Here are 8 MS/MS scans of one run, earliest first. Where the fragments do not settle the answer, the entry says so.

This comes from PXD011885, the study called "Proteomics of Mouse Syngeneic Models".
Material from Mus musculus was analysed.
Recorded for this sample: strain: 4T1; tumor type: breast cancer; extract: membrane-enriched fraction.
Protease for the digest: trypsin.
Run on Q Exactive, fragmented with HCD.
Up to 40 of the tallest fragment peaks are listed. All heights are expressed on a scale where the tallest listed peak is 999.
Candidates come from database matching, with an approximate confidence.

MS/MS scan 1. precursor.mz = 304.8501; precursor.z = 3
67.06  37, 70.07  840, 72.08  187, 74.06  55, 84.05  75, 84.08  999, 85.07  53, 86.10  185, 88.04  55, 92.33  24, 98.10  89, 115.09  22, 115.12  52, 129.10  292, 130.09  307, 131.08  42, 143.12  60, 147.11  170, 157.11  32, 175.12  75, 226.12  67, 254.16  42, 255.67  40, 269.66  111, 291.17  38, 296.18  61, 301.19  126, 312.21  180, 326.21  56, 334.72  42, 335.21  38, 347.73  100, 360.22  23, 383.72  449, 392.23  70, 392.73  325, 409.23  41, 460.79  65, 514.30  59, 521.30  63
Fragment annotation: imm. P = 70.07 | y1++ = 74.06 | imm. Q-NH3 = 84.05 | imm. K-NH3 = 84.08 | imm. L/I = 86.10 | imm. D = 88.04 | y1-H2O = 129.10 | y1-NH3 = 130.09 | y1 = 147.11 | b2++ = 157.11 | internal PQ = 226.12 | internal RP = 254.16 | b4++ = 269.66 | b2-NH3 = 296.18 | b5++ = 326.21 | b6++ = 383.72 | b4-NH3 = 521.30
Best match: RRPQLDK 65%; alternatively RRPQIDK 30%
The sequence fits with Ile and with Leu.

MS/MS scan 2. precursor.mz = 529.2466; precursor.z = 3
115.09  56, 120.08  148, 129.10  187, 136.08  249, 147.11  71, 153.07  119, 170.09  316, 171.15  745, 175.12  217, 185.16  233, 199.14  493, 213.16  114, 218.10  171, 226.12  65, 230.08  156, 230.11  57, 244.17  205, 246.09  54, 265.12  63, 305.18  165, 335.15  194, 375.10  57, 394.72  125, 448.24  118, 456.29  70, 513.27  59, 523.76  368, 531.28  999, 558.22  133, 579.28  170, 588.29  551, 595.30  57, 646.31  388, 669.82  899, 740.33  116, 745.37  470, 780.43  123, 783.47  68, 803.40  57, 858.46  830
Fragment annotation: y1-H2O = 129.10 | y1 = 147.11 | y2 = 244.17 | b5 = 558.22 | y8 = 803.40
Best match: NQDEAPQSGMNGLPK 90%
Bonds covered: 4 of 14
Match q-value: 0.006
Taxon: Mus musculus

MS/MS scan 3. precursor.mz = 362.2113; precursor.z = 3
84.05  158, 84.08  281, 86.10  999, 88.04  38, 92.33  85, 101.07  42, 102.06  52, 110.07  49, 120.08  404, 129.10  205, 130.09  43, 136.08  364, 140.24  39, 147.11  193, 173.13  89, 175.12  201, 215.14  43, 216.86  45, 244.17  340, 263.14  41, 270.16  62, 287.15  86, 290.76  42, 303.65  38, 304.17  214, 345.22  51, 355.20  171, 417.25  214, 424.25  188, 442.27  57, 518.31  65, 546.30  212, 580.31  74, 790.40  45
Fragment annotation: imm. E-H2O = 84.05 | imm. K-NH3 = 84.08 | imm. L/I = 86.10 | imm. E = 102.06 | imm. F = 120.08 | y1-H2O = 129.10 | y1-NH3 = 130.09 | y1 = 147.11 | y2 = 244.17 | y5++ = 270.16 | b2-NH3 = 287.15 | b2 = 304.17 | y3 = 345.22 | y4-H2O = 424.25 | y4 = 442.27 | a4 = 518.31 | b4 = 546.30
Best match: FRLEPPTPK 99%
Bonds covered: 6 of 8
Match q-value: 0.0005
Taxon: Mus musculus

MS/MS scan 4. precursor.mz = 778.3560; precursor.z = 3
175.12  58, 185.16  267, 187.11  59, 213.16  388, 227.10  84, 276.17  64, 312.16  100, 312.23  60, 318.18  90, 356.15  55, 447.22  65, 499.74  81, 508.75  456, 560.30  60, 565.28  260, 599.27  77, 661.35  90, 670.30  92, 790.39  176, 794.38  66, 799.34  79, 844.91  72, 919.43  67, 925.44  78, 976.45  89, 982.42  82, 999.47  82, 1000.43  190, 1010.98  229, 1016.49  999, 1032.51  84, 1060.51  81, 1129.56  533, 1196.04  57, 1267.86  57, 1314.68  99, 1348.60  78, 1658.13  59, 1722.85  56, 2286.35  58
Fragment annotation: b2 = 187.11 | internal PVD = 312.16 | y3 = 318.18 | internal PEE = 356.15 | y4 = 447.22 | y9-H2O++ = 499.74 | y9++ = 508.75 | y5 = 560.30 | internal PVDSAE = 599.27 | y6 = 661.35 | y7 = 790.39 | y8 = 919.43 | y9-NH3 = 999.47 | y9 = 1016.49 | y13 = 1348.60
Best match: SVPVDSAEAQSGGMPEETLENGK isolated at M+1 90%
Bonds covered: 9 of 22

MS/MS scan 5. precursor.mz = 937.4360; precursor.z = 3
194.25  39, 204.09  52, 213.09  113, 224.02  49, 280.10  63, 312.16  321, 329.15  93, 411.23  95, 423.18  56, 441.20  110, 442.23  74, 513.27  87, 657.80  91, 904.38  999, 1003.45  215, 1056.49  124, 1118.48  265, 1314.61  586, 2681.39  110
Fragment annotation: internal PD = 213.09 | internal PDV = 312.16 | b3 = 329.15 | internal PVDV = 411.23 | internal PDVE = 441.20 | b4 = 442.23 | b5 = 513.27 | y12++ = 657.80 | y8 = 904.38 | y9 = 1003.45 | b11 = 1056.49 | y10 = 1118.48 | y12 = 1314.61
Best match: AEQLASGGDLNPDVEPVDVPEDEMAGR 90%
Bonds covered: 8 of 26
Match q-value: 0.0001

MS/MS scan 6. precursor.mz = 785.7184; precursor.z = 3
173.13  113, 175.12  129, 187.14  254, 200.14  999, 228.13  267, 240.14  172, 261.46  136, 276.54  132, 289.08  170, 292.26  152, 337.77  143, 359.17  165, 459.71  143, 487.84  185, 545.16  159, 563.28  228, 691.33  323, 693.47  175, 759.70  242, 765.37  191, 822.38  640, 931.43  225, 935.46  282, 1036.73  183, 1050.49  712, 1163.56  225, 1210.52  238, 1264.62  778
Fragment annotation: a2 = 200.14 | b2 = 228.13 | b3 = 359.17 | y5 = 563.28 | y6 = 691.33 | y7 = 822.38 | y8 = 935.46 | y9 = 1050.49 | y10 = 1163.56 | y11 = 1264.62
Best match: NIMYENNVITIDLMQNSSQK 90%
Bonds covered: 9 of 19
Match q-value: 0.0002
Taxon: Mus musculus

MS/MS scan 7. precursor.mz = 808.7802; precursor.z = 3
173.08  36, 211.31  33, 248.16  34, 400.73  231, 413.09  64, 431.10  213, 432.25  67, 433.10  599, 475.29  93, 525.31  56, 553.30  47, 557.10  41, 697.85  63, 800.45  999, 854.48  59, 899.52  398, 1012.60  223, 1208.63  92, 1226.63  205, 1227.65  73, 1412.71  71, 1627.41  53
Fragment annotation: y2 = 248.16 | y7++ = 400.73 | y4 = 475.29 | internal PLDNL = 553.30 | y7 = 800.45 | b8 = 854.48 | y8 = 899.52 | y9 = 1012.60 | b12-H2O = 1208.63 | b12 = 1226.63 | b13 = 1412.71
Best match: KVVNLNGELGDSWIVPLDNLTK 90%
Bonds covered: 7 of 21
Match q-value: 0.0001
Taxon: Mus musculus

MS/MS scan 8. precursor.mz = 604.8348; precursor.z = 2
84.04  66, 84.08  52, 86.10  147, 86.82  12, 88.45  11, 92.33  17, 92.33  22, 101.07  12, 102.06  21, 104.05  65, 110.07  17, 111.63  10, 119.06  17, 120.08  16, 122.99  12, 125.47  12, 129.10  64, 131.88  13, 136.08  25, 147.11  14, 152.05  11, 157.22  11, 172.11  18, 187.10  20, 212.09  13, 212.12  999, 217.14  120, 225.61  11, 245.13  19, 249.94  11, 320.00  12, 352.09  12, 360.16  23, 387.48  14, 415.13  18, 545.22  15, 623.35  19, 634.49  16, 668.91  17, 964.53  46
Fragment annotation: imm. E-H2O = 84.04 | imm. K-NH3 = 84.08 | imm. L/I = 86.10 | imm. E = 102.06 | imm. M = 104.05 | y1-H2O = 129.10 | imm. Y = 136.08 | y1 = 147.11 | a2 = 217.14 | b2 = 245.13 | b3 = 360.16 | y5 = 623.35 | y8 = 964.53
Best match: MLDILAEYLK 90%
Bonds covered: 4 of 9
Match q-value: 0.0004
Taxon: Mus musculus